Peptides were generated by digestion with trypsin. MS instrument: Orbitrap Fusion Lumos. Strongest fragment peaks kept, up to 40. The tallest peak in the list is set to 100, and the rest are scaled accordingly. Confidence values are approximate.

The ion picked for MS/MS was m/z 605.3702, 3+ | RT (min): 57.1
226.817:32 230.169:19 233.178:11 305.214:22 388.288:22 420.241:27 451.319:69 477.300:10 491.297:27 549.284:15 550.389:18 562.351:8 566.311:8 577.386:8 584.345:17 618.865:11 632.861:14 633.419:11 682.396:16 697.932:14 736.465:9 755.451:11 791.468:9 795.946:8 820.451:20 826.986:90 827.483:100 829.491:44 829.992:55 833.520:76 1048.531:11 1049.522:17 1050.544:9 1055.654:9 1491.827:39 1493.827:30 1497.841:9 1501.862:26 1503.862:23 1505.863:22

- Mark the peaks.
  y1+ (451.32), y2+ (550.39), y3+ (736.47), y4+ (833.52), y5++ (633.42), y6++ (697.93), b1+ (420.24), b2+ (549.28), b3++ (491.30), b5++ (632.86), b6++ (682.40), whole tag (305.21)

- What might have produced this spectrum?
    [TMTpro]-DEK[TMTpro]PWVK[TMTpro] [99%]

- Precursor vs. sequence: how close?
  The computed m/z is 605.3713; the error is therefore -1.8 ppm.

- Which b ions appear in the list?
  b1, b2, b3, b5 and b6.

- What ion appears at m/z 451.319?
  The peak at m/z 451.319 is y1+: the last residue (K), charge 1+.